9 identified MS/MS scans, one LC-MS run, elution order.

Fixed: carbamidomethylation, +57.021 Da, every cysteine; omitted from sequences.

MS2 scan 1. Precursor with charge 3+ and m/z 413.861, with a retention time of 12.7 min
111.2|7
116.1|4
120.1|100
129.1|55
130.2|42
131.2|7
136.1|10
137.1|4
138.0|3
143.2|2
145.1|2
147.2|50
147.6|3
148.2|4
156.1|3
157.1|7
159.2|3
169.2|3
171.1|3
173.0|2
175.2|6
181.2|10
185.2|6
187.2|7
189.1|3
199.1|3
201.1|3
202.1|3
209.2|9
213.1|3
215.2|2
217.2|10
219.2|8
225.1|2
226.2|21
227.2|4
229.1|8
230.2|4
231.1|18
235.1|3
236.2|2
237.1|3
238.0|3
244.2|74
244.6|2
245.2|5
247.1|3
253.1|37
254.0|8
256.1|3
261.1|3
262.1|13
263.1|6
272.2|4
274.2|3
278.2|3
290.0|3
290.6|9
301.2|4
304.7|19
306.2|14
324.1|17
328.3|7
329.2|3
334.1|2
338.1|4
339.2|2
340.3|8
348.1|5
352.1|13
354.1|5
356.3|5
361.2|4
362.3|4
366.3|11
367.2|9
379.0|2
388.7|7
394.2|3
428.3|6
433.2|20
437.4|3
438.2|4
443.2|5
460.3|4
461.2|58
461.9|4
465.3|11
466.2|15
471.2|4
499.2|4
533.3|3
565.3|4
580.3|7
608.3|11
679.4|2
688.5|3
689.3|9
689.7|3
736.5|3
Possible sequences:
1. HDAHFVSSDPK (confident)
Chemical formula: C54H78N16O18
Calculated monoisotopic mass: 1238.5680 Da
Share of listed intensity explained: 53%
Bond coverage: 7 of 10
Peak labels: 120.1 (F immonium) | 129.1 (y1-H2O) | 147.2 (y1) | 225.1 (a2) | 226.2 (y2-H2O) | 231.1 (b4^2) | 244.2 (y2) | 253.1 (b2) | 304.7 (b5^2) | 306.2 (b3-H2O or y8^3) | 324.1 (b3) | 433.2 (a4) | 461.2 (b4) | 533.3 (y5) | 608.3 (b5) | 689.3 (b6-H2O)

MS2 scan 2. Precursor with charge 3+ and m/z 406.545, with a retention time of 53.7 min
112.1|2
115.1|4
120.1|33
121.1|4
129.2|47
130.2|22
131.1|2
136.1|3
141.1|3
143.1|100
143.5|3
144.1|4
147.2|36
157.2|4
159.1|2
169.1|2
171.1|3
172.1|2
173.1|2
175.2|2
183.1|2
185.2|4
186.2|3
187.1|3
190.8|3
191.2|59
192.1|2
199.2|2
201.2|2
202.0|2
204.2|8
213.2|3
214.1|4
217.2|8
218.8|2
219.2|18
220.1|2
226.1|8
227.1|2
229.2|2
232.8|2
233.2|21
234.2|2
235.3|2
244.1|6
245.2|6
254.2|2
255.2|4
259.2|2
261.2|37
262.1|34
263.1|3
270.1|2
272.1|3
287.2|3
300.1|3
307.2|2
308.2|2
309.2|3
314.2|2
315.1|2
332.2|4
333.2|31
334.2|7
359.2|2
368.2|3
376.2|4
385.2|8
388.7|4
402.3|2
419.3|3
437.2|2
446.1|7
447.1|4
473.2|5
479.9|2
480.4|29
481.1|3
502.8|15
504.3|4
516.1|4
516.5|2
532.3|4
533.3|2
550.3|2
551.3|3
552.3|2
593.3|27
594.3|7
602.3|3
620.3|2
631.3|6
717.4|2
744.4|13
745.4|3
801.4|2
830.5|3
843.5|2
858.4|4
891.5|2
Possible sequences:
1. GGVLDRFPDGGK (confident)
Chemical formula: C53H84N16O17
Calculated monoisotopic mass: 1216.6200 Da
Share of listed intensity explained: 25%
Bond coverage: 9 of 11
Peak labels: 115.1 (b2) | 120.1 (F immonium) | 129.2 (y1-H2O) | 147.2 (y1) | 204.2 (y2) | 214.1 (b3) | 261.2 (y3) | 376.2 (y4) | 473.2 (y5) | 502.8 (y9^2) | 620.3 (y6) | 891.5 (y8)

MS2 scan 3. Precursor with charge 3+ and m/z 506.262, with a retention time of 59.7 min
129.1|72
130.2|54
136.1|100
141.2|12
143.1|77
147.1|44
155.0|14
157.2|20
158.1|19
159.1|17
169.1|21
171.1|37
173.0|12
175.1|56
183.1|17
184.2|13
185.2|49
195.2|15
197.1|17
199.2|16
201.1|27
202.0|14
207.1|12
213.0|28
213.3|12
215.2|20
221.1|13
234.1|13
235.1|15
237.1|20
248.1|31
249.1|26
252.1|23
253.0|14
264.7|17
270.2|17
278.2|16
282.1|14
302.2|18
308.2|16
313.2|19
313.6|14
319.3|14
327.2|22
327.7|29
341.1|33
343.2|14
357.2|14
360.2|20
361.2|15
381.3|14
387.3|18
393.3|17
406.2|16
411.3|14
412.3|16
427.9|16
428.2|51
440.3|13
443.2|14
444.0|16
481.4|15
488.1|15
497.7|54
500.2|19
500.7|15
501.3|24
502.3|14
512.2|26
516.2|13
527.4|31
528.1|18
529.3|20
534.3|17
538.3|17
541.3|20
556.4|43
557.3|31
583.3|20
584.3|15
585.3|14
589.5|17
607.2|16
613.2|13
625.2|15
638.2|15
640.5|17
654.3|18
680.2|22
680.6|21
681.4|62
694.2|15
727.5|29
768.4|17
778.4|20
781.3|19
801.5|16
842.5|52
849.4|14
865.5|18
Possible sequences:
1. IGHTFPPSPATYTK (confident)
Chemical formula: C71H105N17O20
Calculated monoisotopic mass: 1515.7722 Da
Share of listed intensity explained: 22%
Bond coverage: 8 of 13
Peak labels: 129.1 (y1-H2O) | 136.1 (Y immonium) | 143.1 (a2) | 147.1 (y1) | 171.1 (b2) | 248.1 (y2) | 308.2 (b3) | 411.3 (y3) | 481.4 (y9^2) | 512.2 (y4) | 538.3 (b5-H2O) | 556.4 (b5) | 583.3 (y5)

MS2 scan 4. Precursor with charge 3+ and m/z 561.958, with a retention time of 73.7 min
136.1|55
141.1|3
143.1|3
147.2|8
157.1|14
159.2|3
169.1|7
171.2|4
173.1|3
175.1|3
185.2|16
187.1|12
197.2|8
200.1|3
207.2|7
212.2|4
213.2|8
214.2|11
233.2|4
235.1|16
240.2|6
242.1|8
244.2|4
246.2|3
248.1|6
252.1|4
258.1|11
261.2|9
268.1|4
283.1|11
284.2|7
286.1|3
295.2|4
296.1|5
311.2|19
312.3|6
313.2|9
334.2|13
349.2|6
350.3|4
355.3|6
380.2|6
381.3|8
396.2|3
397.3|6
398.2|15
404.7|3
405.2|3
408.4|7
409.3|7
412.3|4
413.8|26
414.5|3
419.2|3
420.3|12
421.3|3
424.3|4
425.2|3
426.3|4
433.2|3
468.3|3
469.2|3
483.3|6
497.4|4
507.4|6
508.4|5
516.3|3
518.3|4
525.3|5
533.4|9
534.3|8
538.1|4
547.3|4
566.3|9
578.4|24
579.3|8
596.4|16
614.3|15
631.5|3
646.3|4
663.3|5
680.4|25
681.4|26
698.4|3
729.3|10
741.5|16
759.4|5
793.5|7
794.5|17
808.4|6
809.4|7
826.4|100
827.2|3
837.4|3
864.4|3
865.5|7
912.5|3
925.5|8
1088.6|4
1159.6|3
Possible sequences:
1. QLAIVAYVPDSEHNK (confident)
Chemical formula: C75H118N20O24
Calculated monoisotopic mass: 1682.8628 Da
Share of listed intensity explained: 45%
Bond coverage: 12 of 14
Peak labels: 136.1 (Y immonium) | 147.2 (y1) | 157.1 (b3^2) | 214.2 (a2) | 242.1 (b2) | 261.2 (y2) | 295.2 (b3-H2O) | 313.2 (b3) | 381.3 (y3-NH3) | 398.2 (y3) | 413.8 (y7^2) | 420.3 (y11^3) | 426.3 (b4) | 507.4 (b5-H2O) | 525.3 (b5) | 578.4 (b6-H2O) | 596.4 (b6) | 614.3 (y5) | 729.3 (y6) | 741.5 (b7-H2O) | 759.4 (b7) | 826.4 (y7) | 925.5 (y8) | 1088.6 (y9) | 1159.6 (y10)

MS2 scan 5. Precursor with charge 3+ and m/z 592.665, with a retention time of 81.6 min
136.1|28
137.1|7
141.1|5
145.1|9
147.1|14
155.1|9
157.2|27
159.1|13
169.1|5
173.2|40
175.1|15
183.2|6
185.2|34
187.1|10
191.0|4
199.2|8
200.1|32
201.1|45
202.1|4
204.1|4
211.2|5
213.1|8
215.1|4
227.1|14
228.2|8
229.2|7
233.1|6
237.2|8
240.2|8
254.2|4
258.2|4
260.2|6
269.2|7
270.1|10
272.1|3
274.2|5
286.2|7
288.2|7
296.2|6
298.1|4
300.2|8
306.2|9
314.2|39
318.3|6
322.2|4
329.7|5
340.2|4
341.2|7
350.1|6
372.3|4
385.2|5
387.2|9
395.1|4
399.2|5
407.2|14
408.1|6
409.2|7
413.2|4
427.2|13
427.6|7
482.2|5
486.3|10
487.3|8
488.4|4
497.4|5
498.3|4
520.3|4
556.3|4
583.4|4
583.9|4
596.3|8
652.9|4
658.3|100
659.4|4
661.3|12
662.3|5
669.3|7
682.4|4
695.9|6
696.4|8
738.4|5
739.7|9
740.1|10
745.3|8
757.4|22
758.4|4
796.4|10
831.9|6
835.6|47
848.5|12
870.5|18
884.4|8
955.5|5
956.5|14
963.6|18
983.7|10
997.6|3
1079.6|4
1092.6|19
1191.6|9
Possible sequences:
1. LAISSLVEKPTVEYAR (confident)
Chemical formula: C80H134N20O25
Calculated monoisotopic mass: 1774.9829 Da
Share of listed intensity explained: 28%
Bond coverage: 12 of 15
Peak labels: 136.1 (Y immonium) | 157.2 (a2 or y1-H2O) | 175.1 (y1) | 185.2 (b2) | 385.2 (b4) | 407.2 (b8^2) | 409.2 (y3) | 596.3 (y10^2) | 652.9 (y11^2) | 696.4 (y12^2) | 738.4 (y6) | 740.1 (y13^2) | 757.4 (b14-NH3^2 or b14-H2O^2) | 796.4 (y14^2) | 831.9 (y15^2) | 835.6 (y7) | 963.6 (y8) | 1092.6 (y9) | 1191.6 (y10)

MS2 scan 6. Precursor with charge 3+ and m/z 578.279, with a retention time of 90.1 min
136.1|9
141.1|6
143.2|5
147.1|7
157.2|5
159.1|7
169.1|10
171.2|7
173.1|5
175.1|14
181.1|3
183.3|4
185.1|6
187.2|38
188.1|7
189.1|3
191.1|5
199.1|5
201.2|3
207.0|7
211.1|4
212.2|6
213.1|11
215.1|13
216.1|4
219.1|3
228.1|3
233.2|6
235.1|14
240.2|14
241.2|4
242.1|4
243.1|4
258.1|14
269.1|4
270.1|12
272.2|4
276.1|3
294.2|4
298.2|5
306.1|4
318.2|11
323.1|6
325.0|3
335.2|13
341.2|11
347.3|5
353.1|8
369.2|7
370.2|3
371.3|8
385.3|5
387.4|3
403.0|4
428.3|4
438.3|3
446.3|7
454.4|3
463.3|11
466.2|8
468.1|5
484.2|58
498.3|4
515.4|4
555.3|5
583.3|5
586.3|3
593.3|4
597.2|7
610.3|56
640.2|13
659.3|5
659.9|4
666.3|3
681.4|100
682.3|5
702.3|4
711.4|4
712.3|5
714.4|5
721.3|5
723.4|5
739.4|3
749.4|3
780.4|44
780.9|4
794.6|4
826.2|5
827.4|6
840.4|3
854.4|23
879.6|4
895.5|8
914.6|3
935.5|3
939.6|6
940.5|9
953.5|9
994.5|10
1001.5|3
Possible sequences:
1. EQLPDGVDVVAFQCR (confident)
Chemical formula: C74H117N21O25S
Calculated monoisotopic mass: 1731.8250 Da
Share of listed intensity explained: 42%
Bond coverage: 12 of 14
Peak labels: 157.2 (y1-H2O) | 175.1 (y1) | 240.2 (b2-H2O) | 258.1 (b2) | 318.2 (y2-NH3) | 335.2 (y2) | 341.2 (y5^2) | 371.3 (b3) | 463.3 (y3) | 583.3 (b5) | 610.3 (y4) | 640.2 (b6) | 681.4 (y5) | 682.3 (y5 13C) | 739.4 (b7) | 780.4 (y6) | 854.4 (b8) | 953.5 (b9) | 994.5 (y8)

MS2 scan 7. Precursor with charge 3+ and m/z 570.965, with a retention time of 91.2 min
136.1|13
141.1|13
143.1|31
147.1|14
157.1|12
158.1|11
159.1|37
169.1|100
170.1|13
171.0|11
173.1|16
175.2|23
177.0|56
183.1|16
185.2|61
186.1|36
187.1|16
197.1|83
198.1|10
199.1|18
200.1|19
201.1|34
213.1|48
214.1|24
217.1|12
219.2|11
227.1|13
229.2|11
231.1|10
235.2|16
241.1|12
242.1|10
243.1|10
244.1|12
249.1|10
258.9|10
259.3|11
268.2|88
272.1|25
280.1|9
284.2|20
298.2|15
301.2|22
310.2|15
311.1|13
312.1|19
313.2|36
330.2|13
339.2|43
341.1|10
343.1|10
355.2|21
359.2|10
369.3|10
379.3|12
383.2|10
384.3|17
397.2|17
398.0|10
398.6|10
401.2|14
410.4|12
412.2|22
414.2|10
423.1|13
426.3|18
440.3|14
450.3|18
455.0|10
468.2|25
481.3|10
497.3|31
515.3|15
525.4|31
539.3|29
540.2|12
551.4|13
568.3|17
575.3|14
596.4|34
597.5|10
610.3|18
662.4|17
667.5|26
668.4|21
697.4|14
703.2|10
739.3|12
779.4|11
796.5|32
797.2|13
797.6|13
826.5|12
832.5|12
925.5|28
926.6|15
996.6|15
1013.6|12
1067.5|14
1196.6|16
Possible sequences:
1. VLAQLAAEEAAEPVAAAS (confident)
Chemical formula: C74H123N19O27
Calculated monoisotopic mass: 1709.8836 Da
Share of listed intensity explained: 27%
Bond coverage: 12 of 17
Peak labels: 159.1 (y2-H2O) | 177.0 (y2) | 185.2 (a2) | 213.1 (b2) | 284.2 (b3) | 301.2 (y4-H2O) | 384.3 (a4) | 412.2 (b4) | 497.3 (y6-H2O or a5) | 515.3 (y6) | 525.4 (b5) | 596.4 (b6) | 597.5 (b6 13C) | 667.5 (b7) | 796.5 (b8) | 925.5 (b9) | 926.6 (b9 13C) | 996.6 (b10) | 1067.5 (b11) | 1196.6 (b12)

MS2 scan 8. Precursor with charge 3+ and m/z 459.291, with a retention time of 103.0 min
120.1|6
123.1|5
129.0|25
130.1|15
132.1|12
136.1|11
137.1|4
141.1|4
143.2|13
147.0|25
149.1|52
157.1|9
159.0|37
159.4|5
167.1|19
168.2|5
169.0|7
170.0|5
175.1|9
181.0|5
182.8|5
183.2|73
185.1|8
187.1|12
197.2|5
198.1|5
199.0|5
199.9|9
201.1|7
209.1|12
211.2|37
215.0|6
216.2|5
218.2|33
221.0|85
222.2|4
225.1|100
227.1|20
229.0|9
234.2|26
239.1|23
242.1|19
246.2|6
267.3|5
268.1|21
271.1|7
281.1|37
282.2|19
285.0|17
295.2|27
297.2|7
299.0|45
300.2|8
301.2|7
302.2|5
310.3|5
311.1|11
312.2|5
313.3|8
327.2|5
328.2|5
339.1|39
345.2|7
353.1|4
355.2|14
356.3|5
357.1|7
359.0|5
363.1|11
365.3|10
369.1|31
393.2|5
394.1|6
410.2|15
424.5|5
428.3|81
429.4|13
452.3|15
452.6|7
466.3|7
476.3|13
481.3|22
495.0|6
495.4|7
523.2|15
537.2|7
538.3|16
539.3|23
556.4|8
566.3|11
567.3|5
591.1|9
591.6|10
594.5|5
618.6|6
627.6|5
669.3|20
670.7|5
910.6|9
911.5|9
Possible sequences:
1. AALPIGAIIQPLAK (fairly confident)
Chemical formula: C65H114N16O16
Calculated monoisotopic mass: 1374.8599 Da
Share of listed intensity explained: 18%
Bond coverage: 9 of 13
Peak labels: 143.2 (b2) | 147.0 (y1) | 218.2 (y2) | 313.3 (y3-H2O) | 353.1 (b4) | 428.3 (y4) | 429.4 (y4 13C) | 466.3 (b5) | 523.2 (b6 or b11^2) | 538.3 (y5-H2O) | 539.3 (y5-NH3) | 556.4 (y5) | 594.5 (b7) | 669.3 (y6) | 910.6 (y9)

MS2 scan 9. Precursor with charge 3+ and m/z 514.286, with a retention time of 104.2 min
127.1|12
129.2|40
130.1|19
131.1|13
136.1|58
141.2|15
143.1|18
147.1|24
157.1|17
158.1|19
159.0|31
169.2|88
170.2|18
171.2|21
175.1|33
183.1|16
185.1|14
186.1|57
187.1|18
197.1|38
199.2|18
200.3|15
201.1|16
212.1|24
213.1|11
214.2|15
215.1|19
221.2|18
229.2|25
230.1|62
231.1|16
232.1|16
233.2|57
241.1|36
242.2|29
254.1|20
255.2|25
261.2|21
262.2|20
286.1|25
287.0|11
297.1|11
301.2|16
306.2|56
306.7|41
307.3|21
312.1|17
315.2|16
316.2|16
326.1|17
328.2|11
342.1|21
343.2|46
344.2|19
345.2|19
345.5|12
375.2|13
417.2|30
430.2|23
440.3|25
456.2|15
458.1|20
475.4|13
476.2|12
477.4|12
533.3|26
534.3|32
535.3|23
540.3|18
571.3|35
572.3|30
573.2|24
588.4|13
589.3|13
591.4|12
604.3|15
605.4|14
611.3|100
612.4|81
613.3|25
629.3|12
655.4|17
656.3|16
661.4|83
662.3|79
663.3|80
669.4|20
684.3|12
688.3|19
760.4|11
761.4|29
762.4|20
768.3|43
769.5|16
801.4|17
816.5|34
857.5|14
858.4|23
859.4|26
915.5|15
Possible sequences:
1. TGAIIDIPVGAGMLGR (confident)
Chemical formula: C67H117N19O20S
Calculated monoisotopic mass: 1539.8443 Da
Share of listed intensity explained: 21%
Bond coverage: 13 of 15
Peak labels: 157.1 (y1-H2O) | 158.1 (y1-NH3) | 159.0 (b2) | 175.1 (y1) | 212.1 (b3-H2O) | 214.2 (y2-H2O) | 215.1 (y2-NH3) | 230.1 (b3) | 232.1 (y2) | 328.2 (y3-NH3) | 343.2 (b4) | 345.2 (y3) | 456.2 (b5) | 533.3 (y5) | 571.3 (b6) | 604.3 (y6) | 655.4 (b14^2) | 661.4 (y7) | 684.3 (b7) | 760.4 (y8) | 857.5 (y9)

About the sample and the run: Material from Prymnesium parvum was analysed. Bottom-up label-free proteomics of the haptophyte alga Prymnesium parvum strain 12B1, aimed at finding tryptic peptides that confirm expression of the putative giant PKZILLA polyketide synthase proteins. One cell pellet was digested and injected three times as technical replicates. Proteolysis: trypsin. Measured on Orbitrap Fusion (HCD). Fragment masses are of low resolution, good to about 0.5 m/z.